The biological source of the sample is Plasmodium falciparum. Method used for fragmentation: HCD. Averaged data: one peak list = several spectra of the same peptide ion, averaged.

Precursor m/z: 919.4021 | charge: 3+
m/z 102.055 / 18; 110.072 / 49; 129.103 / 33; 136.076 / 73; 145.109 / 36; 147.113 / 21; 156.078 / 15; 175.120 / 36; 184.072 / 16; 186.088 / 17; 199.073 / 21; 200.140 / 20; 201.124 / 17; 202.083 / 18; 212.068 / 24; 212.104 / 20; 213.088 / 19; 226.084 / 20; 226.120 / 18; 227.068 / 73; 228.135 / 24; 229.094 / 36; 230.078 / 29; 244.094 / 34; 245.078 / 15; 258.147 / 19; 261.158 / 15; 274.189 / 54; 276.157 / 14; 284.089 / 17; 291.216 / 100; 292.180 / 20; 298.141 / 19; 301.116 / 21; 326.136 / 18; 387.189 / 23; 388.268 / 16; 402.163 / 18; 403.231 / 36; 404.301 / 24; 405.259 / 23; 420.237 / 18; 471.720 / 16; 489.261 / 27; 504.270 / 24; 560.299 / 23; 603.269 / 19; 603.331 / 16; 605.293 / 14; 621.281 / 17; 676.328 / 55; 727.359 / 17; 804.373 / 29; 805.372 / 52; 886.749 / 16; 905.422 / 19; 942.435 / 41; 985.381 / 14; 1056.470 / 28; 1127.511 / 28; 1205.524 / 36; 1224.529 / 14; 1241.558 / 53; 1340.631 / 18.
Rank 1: (itraq4)-FQS(ph)ADETGQDLVNANHEASDEVR (prob. 98%)
Modified residues: an iTRAQ 4-plex tag on the N-terminus and phosphorylation on S3; Formula: C107[13C]3H171N33[15N]O47P; Monoisotopic mass: 2755.1844 Da; Bond coverage: 14 of 22; Residues whose order the peaks leave open: S3-D10, S19-D20
Assignments: 102.055 Imm-E, 110.072 Imm-H, 145.109 whole tag, 175.120 y1, 186.088 int. GQ, 227.068 int. DE-H2O, 244.094 int. QD, 245.078 int. DE, 274.189 y2, 292.180 b1, 301.116 int. GQD, 402.163 int. TGQD, 403.231 y3, 420.237 b2, 471.720 y8++, 489.261 b3-H3PO4, 560.299 b4-H3PO4, 605.293 y5, 621.281 y11++, 676.328 y6, 727.359 y13++, 804.373 b6-H3PO4, 805.372 y7, 886.749 p-H3PO4+++, 905.422 b7-H3PO4, 942.435 y8, 985.381 b7-H2O, 1056.470 y9, 1127.511 y10, 1205.524 b10-H3PO4, 1224.529 y11-NH3, 1241.558 y11, 1340.631 y12